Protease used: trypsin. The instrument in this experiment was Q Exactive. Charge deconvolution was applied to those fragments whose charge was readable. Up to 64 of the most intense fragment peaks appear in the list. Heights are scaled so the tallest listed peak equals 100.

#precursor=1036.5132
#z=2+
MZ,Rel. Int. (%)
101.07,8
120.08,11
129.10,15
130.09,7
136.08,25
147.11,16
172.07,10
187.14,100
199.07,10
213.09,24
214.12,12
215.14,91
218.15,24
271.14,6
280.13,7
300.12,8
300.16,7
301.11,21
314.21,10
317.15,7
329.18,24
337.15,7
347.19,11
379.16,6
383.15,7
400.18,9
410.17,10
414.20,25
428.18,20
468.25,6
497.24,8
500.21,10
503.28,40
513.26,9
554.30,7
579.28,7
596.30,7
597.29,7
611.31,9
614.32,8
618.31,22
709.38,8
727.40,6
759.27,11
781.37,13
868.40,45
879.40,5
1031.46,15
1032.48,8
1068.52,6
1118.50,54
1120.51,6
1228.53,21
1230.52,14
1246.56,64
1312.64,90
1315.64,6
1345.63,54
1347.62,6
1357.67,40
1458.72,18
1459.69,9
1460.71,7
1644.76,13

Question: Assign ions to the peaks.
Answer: 187.14 (a2), 215.14 (b2), 1246.56 (y11), 1345.63 (y12), 1118.50 (y10), 868.40 (y8), 503.28 (y5), 414.20 (int(NGEL)), 136.08 (imm(Y)), 329.18 (y3-H2O), 218.15 (y2), 618.31 (y6), 301.11 (int(NGE)), 1458.72 (y13), 147.11 (y1), 1031.46 (y9), 129.10 (y1-H2O), 781.37 (y7), 1644.76 (y15), 214.12 (int(VN)), 347.19 (y3), 172.07 (int(NG)), 314.21 (b3), 400.18 (int(VNGE)), 614.32 (b6), 101.07 (imm(Q)), 709.38 (b7-H2O), 300.16 (int(GEL)), 596.30 (b6-H2O), 597.29 (b6-NH3), 130.09 (y1-NH3), 468.25 (b5-NH3), 379.16 (int(QSY)), 271.14 (int(VNG)), 727.40 (b7)

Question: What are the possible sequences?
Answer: TIVNGELVQSYSYDGVEAK, 99%